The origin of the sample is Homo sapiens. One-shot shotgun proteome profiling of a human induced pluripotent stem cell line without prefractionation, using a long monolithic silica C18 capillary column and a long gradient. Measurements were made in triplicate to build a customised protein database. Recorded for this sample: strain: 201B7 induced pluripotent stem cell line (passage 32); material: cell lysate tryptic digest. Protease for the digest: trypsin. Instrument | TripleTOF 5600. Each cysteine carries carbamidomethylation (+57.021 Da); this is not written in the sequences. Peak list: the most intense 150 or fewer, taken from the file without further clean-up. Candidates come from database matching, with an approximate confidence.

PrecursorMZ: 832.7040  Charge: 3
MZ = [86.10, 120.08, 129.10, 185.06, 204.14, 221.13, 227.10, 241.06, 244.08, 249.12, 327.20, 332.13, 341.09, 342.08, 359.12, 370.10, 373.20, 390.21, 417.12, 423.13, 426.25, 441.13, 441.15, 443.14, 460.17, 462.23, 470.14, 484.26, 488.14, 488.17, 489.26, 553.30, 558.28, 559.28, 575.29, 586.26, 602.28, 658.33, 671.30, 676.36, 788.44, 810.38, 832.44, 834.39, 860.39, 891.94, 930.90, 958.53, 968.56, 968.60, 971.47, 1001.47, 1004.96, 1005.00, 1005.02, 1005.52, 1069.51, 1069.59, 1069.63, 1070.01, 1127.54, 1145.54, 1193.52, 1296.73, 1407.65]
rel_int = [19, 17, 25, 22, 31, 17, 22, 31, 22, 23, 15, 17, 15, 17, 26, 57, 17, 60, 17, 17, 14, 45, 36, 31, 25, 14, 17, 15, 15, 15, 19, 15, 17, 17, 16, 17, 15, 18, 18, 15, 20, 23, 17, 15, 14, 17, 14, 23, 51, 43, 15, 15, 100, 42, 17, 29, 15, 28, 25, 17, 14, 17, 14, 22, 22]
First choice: AGDDEPEYEDGRGFGIGELVWGK
Confidence: 90%
Molecular formula: C110H158N28O39
Theoretical neutral mass: 2495.1241 Da
Error: -13.6 ppm
Bonds covered: 8 of 22
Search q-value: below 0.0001
Protein match: DNA (cytosine-5)-methyltransferase 3A (DNMT3A, Q9Y6K1)
Residues: 277-299
Measured neutral mass: 2495.090 Da
Order taken from the database: A1-D4, P6-E7, Y8-G13, G15-I16, G17-V20, G22-K23
Peaks accounted for:
  204.14 y2+
  390.21 y3+
  788.44 y7+
  958.53 y9+
  553.30 y10++
  891.94 y16++
  1005.00 y18++
  1069.51 y19++
  359.12 b4+
  86.10 imm. L/I
  120.08 imm. F
  1070.01 y19++ 13C